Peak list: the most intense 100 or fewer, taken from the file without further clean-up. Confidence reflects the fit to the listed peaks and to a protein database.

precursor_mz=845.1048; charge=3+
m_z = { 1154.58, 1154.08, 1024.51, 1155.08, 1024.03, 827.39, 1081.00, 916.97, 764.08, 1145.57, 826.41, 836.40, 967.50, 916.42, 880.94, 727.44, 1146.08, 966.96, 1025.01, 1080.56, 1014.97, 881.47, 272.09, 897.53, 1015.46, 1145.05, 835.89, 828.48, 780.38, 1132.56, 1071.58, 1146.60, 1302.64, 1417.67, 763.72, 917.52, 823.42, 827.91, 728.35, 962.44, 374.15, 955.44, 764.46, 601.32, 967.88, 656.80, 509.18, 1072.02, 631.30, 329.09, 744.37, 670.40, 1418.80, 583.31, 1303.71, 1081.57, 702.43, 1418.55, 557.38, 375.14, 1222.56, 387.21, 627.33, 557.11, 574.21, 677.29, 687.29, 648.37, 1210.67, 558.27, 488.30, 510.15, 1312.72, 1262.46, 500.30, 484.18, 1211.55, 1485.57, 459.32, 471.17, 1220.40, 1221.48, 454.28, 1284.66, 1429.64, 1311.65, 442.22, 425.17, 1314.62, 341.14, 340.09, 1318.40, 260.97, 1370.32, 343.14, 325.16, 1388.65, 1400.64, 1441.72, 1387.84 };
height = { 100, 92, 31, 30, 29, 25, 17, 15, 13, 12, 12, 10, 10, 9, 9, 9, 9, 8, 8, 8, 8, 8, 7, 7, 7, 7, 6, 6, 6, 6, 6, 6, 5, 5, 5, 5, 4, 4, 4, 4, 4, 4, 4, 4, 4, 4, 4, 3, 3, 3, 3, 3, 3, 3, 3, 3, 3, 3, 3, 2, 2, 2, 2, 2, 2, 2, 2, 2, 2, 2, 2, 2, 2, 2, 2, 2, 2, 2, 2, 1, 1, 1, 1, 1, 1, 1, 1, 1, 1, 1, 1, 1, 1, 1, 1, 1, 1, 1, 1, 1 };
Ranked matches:
1. IIFLNTAAMALLDGSEAEEFLHK 99%
PTMs: none
Formula: C115H181N27O35S
Precursor error: -0.3 ppm
Intensity explained: 36%
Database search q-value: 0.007
Interpreted peaks:
y11²⁺	631.30
y13²⁺	744.37
y16²⁺	880.94
y17²⁺	916.42
y18²⁺	966.96
y19²⁺	1024.03
y20²⁺	1081.00
y21²⁺	1154.08
y22²⁺	1210.67
b3	374.15
b5	601.32
b6	702.43
y15-H2O²⁺	836.40
y19-H2O²⁺	1014.97
b5-H2O	583.31
b8-H2O	826.41
b8-NH3	827.39
y21-H2O³⁺ or y21-NH3³⁺	764.08

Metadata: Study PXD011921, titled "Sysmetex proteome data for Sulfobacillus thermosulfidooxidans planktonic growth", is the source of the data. Conditions of this sample: organism: Sulfobacillus thermosulfidooxidans; strain: DSM 9293; genome: GCF_900176145.1; material: planktonic cells. The protein sample was treated with trypsin for digestion. The mass spectrometer used for acquisition was LTQ Orbitrap Elite. MS2 resolution: low (0.5 m/z tolerance).